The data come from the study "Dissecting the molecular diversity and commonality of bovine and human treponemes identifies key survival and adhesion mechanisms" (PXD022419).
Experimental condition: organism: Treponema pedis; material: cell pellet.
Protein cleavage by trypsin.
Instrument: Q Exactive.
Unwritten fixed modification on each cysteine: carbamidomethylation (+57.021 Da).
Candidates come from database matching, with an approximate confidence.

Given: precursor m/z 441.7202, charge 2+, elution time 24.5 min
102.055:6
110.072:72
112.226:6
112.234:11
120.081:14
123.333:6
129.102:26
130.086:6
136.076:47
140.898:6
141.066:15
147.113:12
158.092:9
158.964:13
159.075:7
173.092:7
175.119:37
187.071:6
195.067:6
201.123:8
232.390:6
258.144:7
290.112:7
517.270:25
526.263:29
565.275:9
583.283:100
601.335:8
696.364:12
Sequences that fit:
1. ADIGSYTR (confidence 98%)
Modifications: none
Formula: C37H59N11O14
Calculated monoisotopic mass: 881.4243 Da
Precursor error: +1.8 ppm
Share of listed intensity explained: 50%
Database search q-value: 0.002
Source protein: Methyl-accepting chemotaxis protein (TPE_1170, S5ZU28)
Location: 228-235
Observed mass: 881.426 Da
Peak assignments: 583.28 (y5) | 136.08 (immonium Y) | 175.12 (y1) | 526.26 (y4) | 696.36 (y6) | 158.09 (y1-17) | 565.28 (y5-18) | 159.08 (a2) | 258.14 (internal IGS) | 187.07 (b2)